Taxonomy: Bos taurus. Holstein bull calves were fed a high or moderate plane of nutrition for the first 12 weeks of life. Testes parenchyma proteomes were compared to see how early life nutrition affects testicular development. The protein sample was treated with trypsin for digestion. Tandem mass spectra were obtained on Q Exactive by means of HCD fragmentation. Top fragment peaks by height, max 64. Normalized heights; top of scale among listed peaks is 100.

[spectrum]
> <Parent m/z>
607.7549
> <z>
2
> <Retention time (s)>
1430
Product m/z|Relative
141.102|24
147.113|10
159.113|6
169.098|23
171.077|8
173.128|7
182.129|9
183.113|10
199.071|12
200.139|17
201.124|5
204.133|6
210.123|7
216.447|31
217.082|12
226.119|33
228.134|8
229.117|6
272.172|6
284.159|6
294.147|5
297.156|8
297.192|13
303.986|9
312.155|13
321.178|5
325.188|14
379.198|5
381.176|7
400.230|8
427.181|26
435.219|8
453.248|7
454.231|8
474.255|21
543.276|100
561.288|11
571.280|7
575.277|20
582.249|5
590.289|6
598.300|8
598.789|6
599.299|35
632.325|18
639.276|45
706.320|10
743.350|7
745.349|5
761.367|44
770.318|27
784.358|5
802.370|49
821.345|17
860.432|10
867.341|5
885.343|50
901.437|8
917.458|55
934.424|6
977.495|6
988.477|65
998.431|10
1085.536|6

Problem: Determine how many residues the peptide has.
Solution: The peptide has 11 residues.

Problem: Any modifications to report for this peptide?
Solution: Yes, it has oxidation on M7.

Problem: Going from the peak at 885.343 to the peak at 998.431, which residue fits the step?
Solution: Subtraction gives 113.088, which matches the residue mass of leucine or isoleucine (L/I) (113.084).

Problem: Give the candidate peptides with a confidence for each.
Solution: ESIDMGM[+15.9949]NSSK (confidence 0.99)

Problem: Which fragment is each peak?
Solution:
147.113 → y1
199.071 → b2-H2O
217.082 → b2
312.155 → b3-H2O
321.178 → y3
427.181 → b4-H2O
435.219 → y4
575.277 → y6-CH4SO
639.276 → y6
706.320 → y7-CH4SO
770.318 → y7
821.345 → y8-CH4SO
867.341 → y8-H2O
885.343 → y8
934.424 → y9-CH4SO
998.431 → y9
Apparently also in the isolation window: GAPAGVEASPTEK, 2+, precursor 607.31. Ions: b3 226.119, b4 297.156, b6 453.248, y4 474.255, y5 561.288, y6 632.325, y7 761.367, y8 860.432, y9 917.458